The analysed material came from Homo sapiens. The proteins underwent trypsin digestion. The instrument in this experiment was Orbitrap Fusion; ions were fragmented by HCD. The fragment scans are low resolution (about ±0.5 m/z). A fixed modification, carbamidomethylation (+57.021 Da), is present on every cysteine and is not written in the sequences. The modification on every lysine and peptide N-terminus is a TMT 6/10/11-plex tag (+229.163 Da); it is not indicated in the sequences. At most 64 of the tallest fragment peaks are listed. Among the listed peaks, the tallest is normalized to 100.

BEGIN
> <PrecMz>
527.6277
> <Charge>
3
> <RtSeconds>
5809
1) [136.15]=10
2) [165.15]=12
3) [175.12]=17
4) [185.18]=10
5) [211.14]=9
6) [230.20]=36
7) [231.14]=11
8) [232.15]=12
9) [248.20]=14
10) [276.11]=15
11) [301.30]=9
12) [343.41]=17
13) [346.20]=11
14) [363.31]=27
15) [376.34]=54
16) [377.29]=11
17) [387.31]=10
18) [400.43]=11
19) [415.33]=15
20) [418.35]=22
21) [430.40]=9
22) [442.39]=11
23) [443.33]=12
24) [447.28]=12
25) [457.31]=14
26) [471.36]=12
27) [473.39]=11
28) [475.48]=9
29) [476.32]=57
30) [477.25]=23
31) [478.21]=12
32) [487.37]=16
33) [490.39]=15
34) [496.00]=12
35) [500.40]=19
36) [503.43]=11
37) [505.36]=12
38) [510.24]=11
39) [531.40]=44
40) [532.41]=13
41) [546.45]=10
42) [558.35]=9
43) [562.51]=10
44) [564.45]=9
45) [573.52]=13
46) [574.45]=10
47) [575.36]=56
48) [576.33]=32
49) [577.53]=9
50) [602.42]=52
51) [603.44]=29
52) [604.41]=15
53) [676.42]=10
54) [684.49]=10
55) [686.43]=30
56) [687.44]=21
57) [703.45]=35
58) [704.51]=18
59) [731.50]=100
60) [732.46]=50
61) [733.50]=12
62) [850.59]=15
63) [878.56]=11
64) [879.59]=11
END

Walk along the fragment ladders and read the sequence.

For precursor m/z 527.6277 and charge 3+: neutral mass 1579.861 Da.

Take water plus a proton (19.018) as the start and read the y series from the C-terminus:
y1 175.12: +156.10 = R
y2 232.15: +57.03 = G
y3 363.31: +131.16 = M
y4 476.32: +113.01 = L/I
y5 575.36: +99.04 = V
y6 703.45: +128.09 = Q
y7 850.59: +147.14 = F
Delta (MH+ - last y): 730.28 = residues not identified by this step

b-ion ladder, read starting at the N-terminus, from a single proton (1.007):
b2 418.35: +417.34 = possibly G + M, or S + T, after taking off the terminal +229.16
b3 531.40: +113.05 = L/I
b4 602.42: +71.02 = A
b5 731.50: +129.08 = E
b6 878.56: +147.06 = F

What the steps support is <417.34>LAEFQVLMGR; they leave the rest open. L = Leu or Ile.

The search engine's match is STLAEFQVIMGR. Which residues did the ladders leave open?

417.34 = (+229.16)-ST (calculated 417.243)
Its calculated mass is 1579.860 Da, and the precursor gives 1579.861.

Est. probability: 0.99
Interpreted peaks:
731.50 → b5
476.32 → y4
575.36 → y5
602.42 → b4
732.46 → b5 iso1
531.40 → b3
703.45 → y6
363.31 → y3
477.25 → y4 iso1
418.35 → b2
704.51 → y6 iso1
175.12 → y1
850.59 → y7
490.39 → y8^2
532.41 → b3 iso1
232.15 → y2
503.43 → a3
878.56 → b6
346.20 → y3-17
558.35 → y5-17